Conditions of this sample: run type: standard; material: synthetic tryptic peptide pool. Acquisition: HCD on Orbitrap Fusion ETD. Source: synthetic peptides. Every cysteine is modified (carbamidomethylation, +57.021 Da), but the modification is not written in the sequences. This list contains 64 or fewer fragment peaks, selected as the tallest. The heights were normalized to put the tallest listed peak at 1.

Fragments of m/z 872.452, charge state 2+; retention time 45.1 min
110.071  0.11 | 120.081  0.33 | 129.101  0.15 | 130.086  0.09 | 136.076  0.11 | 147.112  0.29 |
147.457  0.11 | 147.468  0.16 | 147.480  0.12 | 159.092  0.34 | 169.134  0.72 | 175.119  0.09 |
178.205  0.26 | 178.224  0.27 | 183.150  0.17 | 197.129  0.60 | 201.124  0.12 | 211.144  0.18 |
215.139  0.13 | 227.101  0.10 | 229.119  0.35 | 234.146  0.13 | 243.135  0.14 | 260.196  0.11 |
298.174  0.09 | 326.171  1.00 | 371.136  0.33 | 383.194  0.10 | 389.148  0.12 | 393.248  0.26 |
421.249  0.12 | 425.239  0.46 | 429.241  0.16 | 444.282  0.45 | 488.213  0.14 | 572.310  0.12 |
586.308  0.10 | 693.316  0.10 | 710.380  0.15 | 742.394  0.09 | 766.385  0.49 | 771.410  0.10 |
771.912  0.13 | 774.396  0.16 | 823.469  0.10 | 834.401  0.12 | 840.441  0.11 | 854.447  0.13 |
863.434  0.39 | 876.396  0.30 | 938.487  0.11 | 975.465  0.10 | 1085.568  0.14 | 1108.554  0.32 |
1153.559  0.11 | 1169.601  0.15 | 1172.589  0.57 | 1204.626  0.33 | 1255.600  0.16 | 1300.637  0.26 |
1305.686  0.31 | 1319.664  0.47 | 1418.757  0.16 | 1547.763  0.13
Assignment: PVEVFSFDLHEPLSK (almost certain)
PTMs: none; Calculated monoisotopic mass: 1742.8879 Da; Share of listed intensity explained: 58%; Bonds covered: 12 of 14; Precursor neutral mass: 1742.889 Da; Peptide ends: one end was not made by the enzyme; Residues whose order the peaks leave open: P1-V2, P12-L13
Peak labels: 110.07 = imm(H) | 120.08 = imm(F) | 129.10 = y1-H2O | 130.09 = y1-NH3 | 147.11 = y1 | 169.13 = a2 | 183.15 = int(PL-CO) | 197.13 = b2 | 201.12 = int(LS) | 211.14 = int(PL) | 227.10 = int(EP) | 229.12 = int(VE) | 234.15 = y2 | 298.17 = a3 | 326.17 = b3 | 425.24 = b4 | 444.28 = y4 | 572.31 = b5 | 586.31 = b10++ | 710.38 = y6 | 774.40 = y13++ | 823.47 = y7 | 863.43 = prec-H2O++ | 938.49 = y8 | 1085.57 = y9 | 1153.56 = b10-H2O | 1172.59 = y10 | 1300.64 = b11 | 1319.66 = y11 | 1418.76 = y12 | 1547.76 = y13